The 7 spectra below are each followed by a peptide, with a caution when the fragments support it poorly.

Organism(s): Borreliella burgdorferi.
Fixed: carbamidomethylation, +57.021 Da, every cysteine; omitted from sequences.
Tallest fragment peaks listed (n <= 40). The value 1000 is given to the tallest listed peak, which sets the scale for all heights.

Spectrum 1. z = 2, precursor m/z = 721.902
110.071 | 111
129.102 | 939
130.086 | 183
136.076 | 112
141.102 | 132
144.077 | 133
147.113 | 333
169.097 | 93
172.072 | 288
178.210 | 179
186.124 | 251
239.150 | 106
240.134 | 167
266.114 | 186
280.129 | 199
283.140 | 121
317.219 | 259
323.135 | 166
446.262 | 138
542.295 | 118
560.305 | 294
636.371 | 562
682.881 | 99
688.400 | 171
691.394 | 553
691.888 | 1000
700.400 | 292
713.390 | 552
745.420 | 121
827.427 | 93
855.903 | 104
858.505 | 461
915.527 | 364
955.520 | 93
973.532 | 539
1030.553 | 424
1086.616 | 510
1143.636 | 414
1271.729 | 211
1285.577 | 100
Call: no confident match

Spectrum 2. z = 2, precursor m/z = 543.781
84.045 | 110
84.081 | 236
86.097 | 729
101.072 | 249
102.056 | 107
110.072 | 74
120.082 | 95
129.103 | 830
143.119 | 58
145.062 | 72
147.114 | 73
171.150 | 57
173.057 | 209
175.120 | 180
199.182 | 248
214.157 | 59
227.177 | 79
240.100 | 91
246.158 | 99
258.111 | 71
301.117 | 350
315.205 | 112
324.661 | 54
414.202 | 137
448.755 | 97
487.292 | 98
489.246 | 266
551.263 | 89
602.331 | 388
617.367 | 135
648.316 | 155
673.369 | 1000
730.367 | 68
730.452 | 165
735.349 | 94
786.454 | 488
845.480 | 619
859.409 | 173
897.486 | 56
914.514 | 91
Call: [Acetyl]-EQ[Deamidated]IAINEAR [tentative]; else [Acetyl]-EQIAINEAR via the M+1 peak [tentative]
A deamidated peptide is hard to tell from a heavier isotope of the unmodified one.
Interpreted peaks for the first candidate:
84.045  immonium E-18
86.097  immonium L/I
102.056  immonium E
175.120  y1
246.158  y2
489.246  y4
602.331  y5
673.369  y6
786.454  y7
897.486  y8-18

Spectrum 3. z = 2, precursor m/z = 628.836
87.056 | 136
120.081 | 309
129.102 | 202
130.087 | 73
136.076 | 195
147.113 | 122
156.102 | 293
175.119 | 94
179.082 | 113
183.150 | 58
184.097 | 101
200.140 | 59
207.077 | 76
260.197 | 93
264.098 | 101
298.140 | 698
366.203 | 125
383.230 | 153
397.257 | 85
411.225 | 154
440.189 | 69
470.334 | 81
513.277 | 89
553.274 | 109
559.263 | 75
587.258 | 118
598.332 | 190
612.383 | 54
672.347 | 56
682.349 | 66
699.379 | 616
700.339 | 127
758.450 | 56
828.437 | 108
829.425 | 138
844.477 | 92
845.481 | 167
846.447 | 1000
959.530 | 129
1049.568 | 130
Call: no peptide assigned

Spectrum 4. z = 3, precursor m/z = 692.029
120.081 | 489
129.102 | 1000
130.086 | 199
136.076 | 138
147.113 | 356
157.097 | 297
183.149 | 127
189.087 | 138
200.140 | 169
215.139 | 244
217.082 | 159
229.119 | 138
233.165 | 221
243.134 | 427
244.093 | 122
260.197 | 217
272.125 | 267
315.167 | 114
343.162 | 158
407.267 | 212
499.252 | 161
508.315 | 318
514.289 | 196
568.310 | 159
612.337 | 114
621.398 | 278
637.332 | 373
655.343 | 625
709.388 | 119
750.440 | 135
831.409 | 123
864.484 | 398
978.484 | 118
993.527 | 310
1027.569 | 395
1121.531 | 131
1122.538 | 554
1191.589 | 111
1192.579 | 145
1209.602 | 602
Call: [Acetyl]-LDAKPSPISEENELTFIK via the M+1 peak [firm]
Interpreted peaks:
120.081  immonium F
129.102  y1-18
130.086  y1-17
147.113  y1
189.087  SE-28 internal
200.140  AK internal
215.139  LT internal
217.082  SE internal
243.134  a2
244.093  EN internal
260.197  y2
315.167  DAK internal
407.267  y3
508.315  y4
621.398  y5
750.440  y6
864.484  b8
993.527  y8
1191.589  b11-18
1192.579  b11-17
1209.602  b11

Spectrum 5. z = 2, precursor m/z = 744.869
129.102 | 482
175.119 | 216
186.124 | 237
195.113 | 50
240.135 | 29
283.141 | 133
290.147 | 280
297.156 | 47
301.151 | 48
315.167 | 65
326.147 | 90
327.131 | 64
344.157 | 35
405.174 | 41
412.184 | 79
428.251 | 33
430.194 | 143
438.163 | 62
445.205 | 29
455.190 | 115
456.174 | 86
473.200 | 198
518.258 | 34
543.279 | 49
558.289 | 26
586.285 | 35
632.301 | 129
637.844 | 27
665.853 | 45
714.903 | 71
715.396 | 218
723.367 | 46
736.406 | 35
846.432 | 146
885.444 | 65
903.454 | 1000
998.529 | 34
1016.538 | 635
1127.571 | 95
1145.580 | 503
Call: [Acetyl]-DGKEIGTINLDDR via the M+1 peak [firm]
Interpreted peaks:
175.119  y1
186.124  GK internal
290.147  y2
315.167  a3
405.174  y3
428.251  GKEI internal
518.258  y4
632.301  y5
665.853  y12^2+
846.432  y7
885.444  y8-18
903.454  y8
998.529  y9-18
1016.538  y9
1127.571  y10-18
1145.580  y10

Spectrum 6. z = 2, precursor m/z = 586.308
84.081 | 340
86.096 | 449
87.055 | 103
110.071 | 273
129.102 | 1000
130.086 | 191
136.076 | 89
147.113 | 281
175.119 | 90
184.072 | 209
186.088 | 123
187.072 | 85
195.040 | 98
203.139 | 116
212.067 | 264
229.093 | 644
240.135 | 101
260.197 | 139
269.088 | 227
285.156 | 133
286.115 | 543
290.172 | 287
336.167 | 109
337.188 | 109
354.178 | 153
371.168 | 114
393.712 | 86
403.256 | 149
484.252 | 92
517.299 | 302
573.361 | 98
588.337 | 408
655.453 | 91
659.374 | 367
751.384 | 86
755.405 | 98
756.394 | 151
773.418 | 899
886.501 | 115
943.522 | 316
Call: no peptide assigned

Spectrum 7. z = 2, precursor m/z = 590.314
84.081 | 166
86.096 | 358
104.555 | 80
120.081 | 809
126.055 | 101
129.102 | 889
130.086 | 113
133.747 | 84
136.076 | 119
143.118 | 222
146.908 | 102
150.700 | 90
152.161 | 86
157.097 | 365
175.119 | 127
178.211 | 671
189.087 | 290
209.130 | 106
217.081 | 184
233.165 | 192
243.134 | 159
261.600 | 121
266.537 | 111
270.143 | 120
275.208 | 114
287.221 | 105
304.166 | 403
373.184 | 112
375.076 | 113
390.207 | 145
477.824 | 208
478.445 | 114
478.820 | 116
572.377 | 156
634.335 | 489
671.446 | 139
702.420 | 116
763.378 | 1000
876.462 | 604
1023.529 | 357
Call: [Acetyl]-LFIEMIQSR via the M+1 peak [good]
Interpreted peaks:
86.096  immonium L/I
120.081  immonium F
175.119  y1
243.134  IE internal
373.184  y3-17
390.207  y3
634.335  y5
763.378  y6
876.462  y7
1023.529  y8